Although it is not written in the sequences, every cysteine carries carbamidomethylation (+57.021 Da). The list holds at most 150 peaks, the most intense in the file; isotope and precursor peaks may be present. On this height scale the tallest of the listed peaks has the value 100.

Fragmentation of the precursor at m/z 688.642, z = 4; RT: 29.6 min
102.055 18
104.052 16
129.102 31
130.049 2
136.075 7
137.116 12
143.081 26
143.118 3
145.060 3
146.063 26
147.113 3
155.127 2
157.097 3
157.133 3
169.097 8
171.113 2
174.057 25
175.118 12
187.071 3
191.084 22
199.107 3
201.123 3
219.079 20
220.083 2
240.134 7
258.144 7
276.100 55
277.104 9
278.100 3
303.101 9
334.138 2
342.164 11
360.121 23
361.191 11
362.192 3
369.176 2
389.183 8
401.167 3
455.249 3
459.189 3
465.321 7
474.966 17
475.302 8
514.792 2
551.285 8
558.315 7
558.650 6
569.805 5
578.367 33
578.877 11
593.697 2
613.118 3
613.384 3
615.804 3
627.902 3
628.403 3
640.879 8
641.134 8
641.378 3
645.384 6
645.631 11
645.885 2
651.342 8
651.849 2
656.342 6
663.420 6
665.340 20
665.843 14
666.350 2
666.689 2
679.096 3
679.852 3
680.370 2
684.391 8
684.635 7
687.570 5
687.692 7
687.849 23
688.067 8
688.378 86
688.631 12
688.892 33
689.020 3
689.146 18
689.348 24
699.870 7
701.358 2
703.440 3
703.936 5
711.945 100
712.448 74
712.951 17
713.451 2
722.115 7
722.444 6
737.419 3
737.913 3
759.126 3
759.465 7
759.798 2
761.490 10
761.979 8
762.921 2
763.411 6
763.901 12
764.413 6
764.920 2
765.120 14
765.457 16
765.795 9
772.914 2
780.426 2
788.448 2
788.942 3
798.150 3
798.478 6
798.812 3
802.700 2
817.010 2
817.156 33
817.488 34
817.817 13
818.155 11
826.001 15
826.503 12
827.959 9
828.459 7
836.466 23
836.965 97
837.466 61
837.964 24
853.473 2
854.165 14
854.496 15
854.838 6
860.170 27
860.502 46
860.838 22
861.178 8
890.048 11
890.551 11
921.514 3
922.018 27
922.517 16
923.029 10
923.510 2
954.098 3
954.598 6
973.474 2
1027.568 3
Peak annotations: y12(2+) (711.95), y12(2+) M+1 (712.45), y22(3+) M+1 (860.50), y21(3+) M+1 (817.49), y21(3+) (817.16), y9(2+) (578.37), int GV-CO (129.10), y22(3+) (860.17), a1 (146.06), b1 (174.06), b3 (360.12), y22(3+) M+2 (860.84), b11(2+) (665.34), E immonium (102.06), y12(3+) (474.97), y12(2+) M+2 (712.95), M immonium (104.05), y19(3+) M+1 (765.46), y14(2+) (826.00), y19(3+) (765.12), b11(2+) M+1 (665.84), y21(3+) M+2 (817.82), y14(2+) M+1 (826.50), y1 (175.12), y22(4+) M+1 (645.63), y15(2+) (890.05), y15(2+) M+1 (890.55), y21(3+) M+3 (818.16), y13(2+) (761.49), y19(3+) M+2 (765.80), b2 (303.10), b9(2+) (551.29), precursor-NH3(4+) (684.39), int PA (169.10), y22(3+) M+3 (861.18), y12(3+) M+1 (475.30), int EK-H2O (240.13), int EK (258.14), y18(3+) (722.12), precursor-NH3(4+) M+1 (684.64), y7(2+) (465.32), y18(3+) M+1 (722.44), y20(3+) M+1 (798.48), y22(4+) (645.38), y11(2+) (663.42), y16(2+) M+1 (954.60), int AV-CO (143.12), int EG (187.07), b4 (459.19), y10(2+) M+1 (628.40), y21(4+) (613.12), b10(2+) (615.80), y17(3+) (679.10), y20(3+) M+2 (798.81), y20(3+) (798.15), y12-NH3(2+) (703.44), y10(2+) (627.90), y16(2+) (954.10), int GV (157.10), y12(2+) M+3 (713.45), y22(4+) M+2 (645.89), int AV (171.11), b11(2+) M+2 (666.35), y15(3+) (593.70)
Top candidate: (ac)-MEGVEEKKKEVPAVPETLKKKRR
Reliability: 99%
Chemical formula: C120H211N35O36S
Calculated mass: 2750.5477 Da
Share of listed intensity explained: 49%
Bonds covered: 16 of 22
Measured neutral mass: 2750.539 Da

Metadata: Taxonomy: Homo sapiens. Recorded for this sample: material: cell lysate; method: SILAC, Q Exactive; silac pair: MCF-10A vs MCF-7. Digestion protease: trypsin. Precursors were fragmented using HCD.